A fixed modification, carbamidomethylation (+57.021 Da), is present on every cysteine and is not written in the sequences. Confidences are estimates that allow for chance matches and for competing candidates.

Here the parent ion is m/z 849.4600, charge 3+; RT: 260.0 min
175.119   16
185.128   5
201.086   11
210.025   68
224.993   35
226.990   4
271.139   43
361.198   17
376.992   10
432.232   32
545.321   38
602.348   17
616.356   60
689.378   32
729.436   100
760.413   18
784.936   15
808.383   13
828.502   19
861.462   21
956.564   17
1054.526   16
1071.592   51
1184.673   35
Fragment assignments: y1 at 175.119, y2 at 361.198, y3 at 432.232, y4 at 545.321, y5 at 616.356, y6 at 729.436, y7 at 828.502, y8 at 956.564, y9 at 1071.592, y10 at 1184.673, y14++ at 784.936, internal LA at 185.128, internal AE at 201.086
Top hit: VSDYLTWLAEAILDQVLALAWR (confidence 99%)
Mods: none
Formula: C120H184N28O33
Calculated mass: 2545.3581 Da
Matched intensity: 60%
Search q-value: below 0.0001
Source protein: Bifunctional glutamine synthetase adenylyltransferase/adenylyl-removing enzyme (glnE, Q88QZ4)
Residues: 661-682
Taxon: Pseudomonas putida
Neutral mass: 2545.358 Da
Residues the ladder does not order: V1-L8, A9-I12

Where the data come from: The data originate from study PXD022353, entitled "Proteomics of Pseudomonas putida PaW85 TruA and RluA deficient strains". This one is from Pseudomonas putida KT2440. Conditions of this sample: strain: PaW85 (KT2440 isogenic); material: whole cells; genotype: rluA deletion; medium: M9 glucose + casamino acids; time: mid-log phase. The proteins underwent trypsin digestion. Data were collected on LTQ Orbitrap XL.